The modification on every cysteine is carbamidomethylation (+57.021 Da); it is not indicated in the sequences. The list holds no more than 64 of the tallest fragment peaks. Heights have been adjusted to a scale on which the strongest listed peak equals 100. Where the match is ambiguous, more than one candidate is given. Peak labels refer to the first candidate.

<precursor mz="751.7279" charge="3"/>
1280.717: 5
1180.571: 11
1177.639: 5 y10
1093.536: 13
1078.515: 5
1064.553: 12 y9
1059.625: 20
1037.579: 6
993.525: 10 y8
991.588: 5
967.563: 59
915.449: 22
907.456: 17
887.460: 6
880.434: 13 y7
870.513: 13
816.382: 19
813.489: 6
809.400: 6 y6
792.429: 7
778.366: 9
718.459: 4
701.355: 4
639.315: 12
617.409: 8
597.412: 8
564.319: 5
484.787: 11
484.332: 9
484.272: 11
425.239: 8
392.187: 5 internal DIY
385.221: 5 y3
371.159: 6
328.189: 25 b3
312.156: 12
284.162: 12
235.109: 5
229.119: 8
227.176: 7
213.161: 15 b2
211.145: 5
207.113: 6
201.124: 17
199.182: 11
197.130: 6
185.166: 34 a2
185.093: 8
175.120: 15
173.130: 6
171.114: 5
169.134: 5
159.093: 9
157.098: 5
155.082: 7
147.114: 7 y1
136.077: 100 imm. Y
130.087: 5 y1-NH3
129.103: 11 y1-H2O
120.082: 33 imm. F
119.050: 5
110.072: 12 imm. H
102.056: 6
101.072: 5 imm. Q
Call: LVDIYASADQLAIANYFTHK
Posterior probability: 90%
Modified residues: none; Chemical formula: C104H157N25O31; Error: +6.3 ppm; Intensity explained: 39%; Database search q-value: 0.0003; Organism: Candida albicans; Precursor neutral mass: 2252.162 Da; Residues the ladder does not order: L1-V2, I4-Q10, N15-F17, T18-H19

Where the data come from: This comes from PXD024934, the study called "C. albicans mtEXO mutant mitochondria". Sample from Candida albicans. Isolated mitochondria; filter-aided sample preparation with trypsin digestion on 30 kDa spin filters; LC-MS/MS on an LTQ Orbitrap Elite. Sample details: material: isolated mitochondria; extract: FASP trypsin digest. The proteins had been digested by trypsin. The measurements used LTQ Orbitrap Elite as the mass spectrometer and HCD for fragmentation.